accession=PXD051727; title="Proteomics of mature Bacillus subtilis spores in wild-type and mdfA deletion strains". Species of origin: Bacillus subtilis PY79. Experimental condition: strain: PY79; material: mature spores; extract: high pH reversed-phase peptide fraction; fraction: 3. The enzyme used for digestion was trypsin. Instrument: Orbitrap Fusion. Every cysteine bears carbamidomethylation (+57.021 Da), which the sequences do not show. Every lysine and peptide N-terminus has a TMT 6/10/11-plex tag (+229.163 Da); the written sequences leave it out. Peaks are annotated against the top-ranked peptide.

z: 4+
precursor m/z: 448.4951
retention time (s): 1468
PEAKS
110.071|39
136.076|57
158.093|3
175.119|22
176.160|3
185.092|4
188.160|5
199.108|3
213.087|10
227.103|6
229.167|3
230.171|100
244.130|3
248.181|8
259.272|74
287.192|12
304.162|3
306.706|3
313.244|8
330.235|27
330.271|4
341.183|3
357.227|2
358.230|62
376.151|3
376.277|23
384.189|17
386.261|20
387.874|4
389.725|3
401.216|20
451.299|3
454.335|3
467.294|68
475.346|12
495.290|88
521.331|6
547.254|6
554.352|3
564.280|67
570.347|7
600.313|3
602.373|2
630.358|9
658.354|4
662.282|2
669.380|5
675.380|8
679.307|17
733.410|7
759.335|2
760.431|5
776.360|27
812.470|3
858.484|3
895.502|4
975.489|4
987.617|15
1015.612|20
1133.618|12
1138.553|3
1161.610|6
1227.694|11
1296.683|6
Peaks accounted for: 175.119 (y(1)), 304.162 (y(2)), 401.216 (y(3)), 564.280 (y(4)), 679.307 (y(5)), 776.360 (y(6)), 1133.618 (y(7)), 1296.683 (y(8)), 287.192 (b(1)), 358.230 (b(2)), 495.290 (b(3)), 658.354 (b(4)), 1015.612 (b(5)), 1227.694 (b(7)), 158.093 (y(1)-NH3), 384.189 (y(3)-NH3), 547.254 (y(4)-NH3), 662.282 (y(5)-NH3), 759.335 (y(6)-NH3), 330.235 (a(2)), 467.294 (a(3)), 630.358 (a(4)), 987.617 (a(5)), 185.092 (int PD-CO), 199.108 (int PE-CO), 213.087 (int PD), 227.103 (int PE), 376.151 (int PDY), 521.331 (int YK), 570.347 (int KPD), 733.410 (int YKPD), 110.071 (Imm-H), 136.076 (Imm-Y), 230.171 (tag ion)
Candidate sequences: {"GAHYKPDYPER": 0.99}
Modified residues: only the fixed ones
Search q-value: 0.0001
Protein match: Succinate dehydrogenase flavoprotein subunit (sdhA, P08065)
Observed mass: 1789.951 Da
Order not fixed by the main ion series: none